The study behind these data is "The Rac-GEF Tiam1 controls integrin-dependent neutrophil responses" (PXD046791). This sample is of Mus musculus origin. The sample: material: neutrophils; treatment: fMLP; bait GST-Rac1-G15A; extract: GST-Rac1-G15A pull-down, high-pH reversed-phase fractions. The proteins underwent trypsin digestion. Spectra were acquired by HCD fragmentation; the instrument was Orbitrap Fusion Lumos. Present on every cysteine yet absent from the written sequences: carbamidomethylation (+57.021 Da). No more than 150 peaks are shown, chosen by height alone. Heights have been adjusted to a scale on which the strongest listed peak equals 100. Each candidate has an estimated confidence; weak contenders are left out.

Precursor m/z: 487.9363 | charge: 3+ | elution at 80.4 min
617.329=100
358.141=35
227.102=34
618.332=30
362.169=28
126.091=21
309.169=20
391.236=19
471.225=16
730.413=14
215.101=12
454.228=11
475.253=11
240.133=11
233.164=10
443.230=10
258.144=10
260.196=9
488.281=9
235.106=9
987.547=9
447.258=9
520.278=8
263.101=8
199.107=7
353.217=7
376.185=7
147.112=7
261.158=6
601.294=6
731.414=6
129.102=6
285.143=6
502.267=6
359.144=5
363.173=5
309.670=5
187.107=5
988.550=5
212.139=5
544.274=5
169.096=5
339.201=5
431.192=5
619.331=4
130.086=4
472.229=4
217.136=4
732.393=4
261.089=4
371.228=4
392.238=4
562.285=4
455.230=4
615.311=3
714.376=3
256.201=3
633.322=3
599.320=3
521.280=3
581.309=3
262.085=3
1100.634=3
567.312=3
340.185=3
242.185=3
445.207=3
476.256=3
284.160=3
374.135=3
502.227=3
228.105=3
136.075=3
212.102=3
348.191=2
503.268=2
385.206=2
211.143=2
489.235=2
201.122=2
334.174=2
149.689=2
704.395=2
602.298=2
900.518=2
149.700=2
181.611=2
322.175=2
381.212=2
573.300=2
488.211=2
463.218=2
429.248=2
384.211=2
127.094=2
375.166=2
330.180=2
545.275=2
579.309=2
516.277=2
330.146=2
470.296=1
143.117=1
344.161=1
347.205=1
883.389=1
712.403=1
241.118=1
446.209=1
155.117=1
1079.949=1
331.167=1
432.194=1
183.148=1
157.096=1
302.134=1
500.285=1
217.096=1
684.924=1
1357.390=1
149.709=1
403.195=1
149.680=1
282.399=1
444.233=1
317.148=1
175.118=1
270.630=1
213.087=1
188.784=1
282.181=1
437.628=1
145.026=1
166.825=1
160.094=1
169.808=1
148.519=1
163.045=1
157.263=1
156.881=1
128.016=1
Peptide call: VDFLSK(+42.01)LPEMLK (90%)
PTMs: acetylation on K6; Molecular formula: C68H112N14O19S; Intensity explained: 77%; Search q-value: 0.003; Observed mass: 1460.787 Da; Order taken from the database: V1-D2
Fragment annotation: {"126.091": "immonium K(ac)-NH3", "127.094": "immonium K(ac)-NH3 13C", "129.102": "y1-H2O", "130.086": "y1-NH3", "143.117": "immonium K(ac)", "147.112": "y1", "183.148": "LP-CO internal", "187.107": "a2", "199.107": "PE-CO internal", "201.122": "LS internal", "211.143": "LP internal", "215.101": "b2", "227.102": "PE internal", "228.105": "PE internal 13C", "233.164": "FL-CO internal", "235.106": "DF-CO internal", "240.133": "SK(+42.01)-H2O internal", "242.185": "y2-H2O", "258.144": "SK(+42.01) internal", "260.196": "y2", "261.089": "EM internal", "261.158": "FL internal", "263.101": "DF internal", "309.169": "y5^2+", "309.670": "y5^2+ 13C", "322.175": "LPE-H2O internal", "330.180": "FLS-H2O internal", "334.174": "a3", "340.185": "LPE internal", "344.161": "b3-H2O", "348.191": "FLS internal", "353.217": "LSK(+42.01)-H2O internal", "358.141": "PEM internal", "359.144": "PEM internal 13C", "362.169": "b3", "363.173": "b3 13C", "371.228": "LSK(+42.01) internal", "376.185": "DFL internal", "391.236": "y3", "392.238": "y3 13C", "447.258": "a4", "463.218": "DFLS internal", "471.225": "LPEM internal", "472.229": "LPEM internal 13C", "475.253": "b4", "476.256": "b4 13C", "502.267": "y4-H2O", "503.268": "y4-H2O 13C", "520.278": "y4", "521.280": "y4 13C", "544.274": "b5-H2O", "545.275": "b5-H2O 13C", "562.285": "b5", "599.320": "y5-H2O", "617.329": "y5", "618.332": "y5 13C", "619.331": "y5 13C2", "704.395": "a6", "712.403": "y6-H2O", "714.376": "b6-H2O", "730.413": "y6", "731.414": "y6 13C", "732.393": "b6", "900.518": "y7", "987.547": "y8", "988.550": "y8 13C", "1100.634": "y9"}